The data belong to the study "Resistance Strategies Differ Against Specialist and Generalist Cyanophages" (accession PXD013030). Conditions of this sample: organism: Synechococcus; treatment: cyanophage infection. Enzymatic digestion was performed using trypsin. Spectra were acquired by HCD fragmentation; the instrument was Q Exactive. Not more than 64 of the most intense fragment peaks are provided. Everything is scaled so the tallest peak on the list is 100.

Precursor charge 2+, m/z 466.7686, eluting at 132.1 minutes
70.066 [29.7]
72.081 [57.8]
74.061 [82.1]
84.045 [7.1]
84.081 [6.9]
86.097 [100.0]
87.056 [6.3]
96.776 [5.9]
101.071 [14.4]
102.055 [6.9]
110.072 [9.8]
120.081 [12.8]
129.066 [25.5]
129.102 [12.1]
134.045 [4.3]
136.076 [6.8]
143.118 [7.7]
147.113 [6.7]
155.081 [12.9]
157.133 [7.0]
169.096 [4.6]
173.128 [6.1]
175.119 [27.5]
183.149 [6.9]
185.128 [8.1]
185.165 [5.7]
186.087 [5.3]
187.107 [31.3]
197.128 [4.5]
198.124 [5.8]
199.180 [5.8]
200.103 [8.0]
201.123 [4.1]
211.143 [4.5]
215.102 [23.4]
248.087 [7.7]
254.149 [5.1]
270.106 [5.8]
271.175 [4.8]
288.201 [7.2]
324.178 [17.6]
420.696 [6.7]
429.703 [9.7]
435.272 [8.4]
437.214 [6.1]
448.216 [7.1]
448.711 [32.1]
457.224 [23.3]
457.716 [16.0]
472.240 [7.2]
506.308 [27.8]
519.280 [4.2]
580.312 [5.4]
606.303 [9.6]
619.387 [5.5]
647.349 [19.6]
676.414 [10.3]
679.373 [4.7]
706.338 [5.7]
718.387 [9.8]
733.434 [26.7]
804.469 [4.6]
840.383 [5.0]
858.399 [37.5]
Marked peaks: 86.097 (Imm-L/I) | 101.071 (a2) | 120.081 (Imm-F) | 129.066 (b2) | 175.119 (y1) | 186.087 (internal-GAG) | 200.103 (b3) | 271.175 (y2-NH3) | 288.201 (y2) | 435.272 (y3) | 506.308 (y4) | 619.387 (y5) | 676.414 (y6) | 733.434 (y7) | 804.469 (y8)
Match: AGAGGLAFIR
Certainty: almost certain, 99%
Other candidates: none found
Modified residues: none
Elemental formula: C42H69N13O11
Calculated monoisotopic mass: 931.5240 Da
Bond coverage: 8 of 9